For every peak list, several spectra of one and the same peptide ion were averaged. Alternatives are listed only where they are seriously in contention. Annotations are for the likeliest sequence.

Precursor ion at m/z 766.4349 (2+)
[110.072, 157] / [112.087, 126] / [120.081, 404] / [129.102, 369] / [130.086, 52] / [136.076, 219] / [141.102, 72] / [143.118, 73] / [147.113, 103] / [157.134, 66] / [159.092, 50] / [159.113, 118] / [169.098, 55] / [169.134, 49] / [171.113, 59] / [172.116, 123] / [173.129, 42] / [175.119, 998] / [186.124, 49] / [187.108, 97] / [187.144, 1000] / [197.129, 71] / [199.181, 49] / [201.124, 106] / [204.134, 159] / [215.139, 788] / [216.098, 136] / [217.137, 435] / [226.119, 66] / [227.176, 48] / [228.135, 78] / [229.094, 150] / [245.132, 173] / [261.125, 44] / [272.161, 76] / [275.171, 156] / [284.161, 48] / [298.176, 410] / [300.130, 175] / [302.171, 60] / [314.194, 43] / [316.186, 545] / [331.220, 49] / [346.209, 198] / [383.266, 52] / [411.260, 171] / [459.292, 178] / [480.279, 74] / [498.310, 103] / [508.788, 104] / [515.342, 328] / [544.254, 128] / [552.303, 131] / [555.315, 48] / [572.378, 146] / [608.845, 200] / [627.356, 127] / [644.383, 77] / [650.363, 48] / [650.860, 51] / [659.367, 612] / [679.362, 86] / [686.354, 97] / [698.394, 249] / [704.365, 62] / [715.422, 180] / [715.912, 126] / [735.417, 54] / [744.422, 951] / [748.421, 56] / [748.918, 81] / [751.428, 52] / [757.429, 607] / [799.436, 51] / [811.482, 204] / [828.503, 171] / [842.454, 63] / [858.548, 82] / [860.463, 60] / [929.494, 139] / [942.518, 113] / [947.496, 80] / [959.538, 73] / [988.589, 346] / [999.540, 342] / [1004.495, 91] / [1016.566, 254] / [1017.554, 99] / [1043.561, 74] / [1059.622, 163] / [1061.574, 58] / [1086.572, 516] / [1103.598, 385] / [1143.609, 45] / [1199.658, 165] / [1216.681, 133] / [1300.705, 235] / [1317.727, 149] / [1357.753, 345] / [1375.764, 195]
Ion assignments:
| m/z | ion |
|---|---|
| 175.119 | y1 +R |
| 331.220 | y2 +R |
| 515.342 | y4 +AI |
| 644.383 | y5 +E |
| 715.422 | y6 +A |
| 828.503 | y7 +L |
| 959.538 | y8 +M |
| 480.279 | y8^2 |
| 1016.566 | y9 +G |
| 508.788 | y9^2 |
| 1103.598 | y10 +S |
| 552.303 | y10^2 |
| 1216.681 | y11 +L |
| 608.845 | y11^2 |
| 1317.727 | y12 +T |
| 659.367 | y12^2 |
| 715.912 | y13^2 +L |
| 215.139 | b2 +TL |
| 316.186 | b3 +T |
| 704.365 | b7 |
| 1357.753 | b13 |
| 314.194 | y2-17 |
| 627.356 | y5-17 |
| 698.394 | y6-17 |
| 811.482 | y7-17 |
| 942.518 | y8-17 |
| 1086.572 | y10-17 |
| 1199.658 | y11-17 |
| 1300.705 | y12-17 |
| 650.363 | y12-18^2 |
| 650.860 | y12-17^2 |
| 197.129 | b2-18 |
| 298.176 | b3-18 |
| 411.260 | b4-18 |
| 555.315 | b6-18 |
| 686.354 | b7-18 |
| 799.436 | b8-18 |
| 187.144 | a2 |
| 757.429 | precursor-18^2 |
| 173.129 | int LS-28 |
| 201.124 | int LS |
| 217.137 | int ML-28 |
| 245.132 | int ML |
| 284.161 | int TLS-18 |
| 302.171 | int TLS |
| 112.087 | imm R-17 |
| 1017.554 | y9 iso1 |
Best match: TLTLSGMLAEAIRR [secure]
Mods: none
Calculated monoisotopic mass: 1530.8552 Da
Share of listed intensity explained: 61%
Backbone bonds with an ion: 12 of 13
Protein: Ribose-phosphate pyrophosphokinase (prs, P0A717)
Protein positions: 289-302
Protein's organism: Escherichia coli

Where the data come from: The sample was obtained from Escherichia coli. For these spectra the fragmentation method was HCD.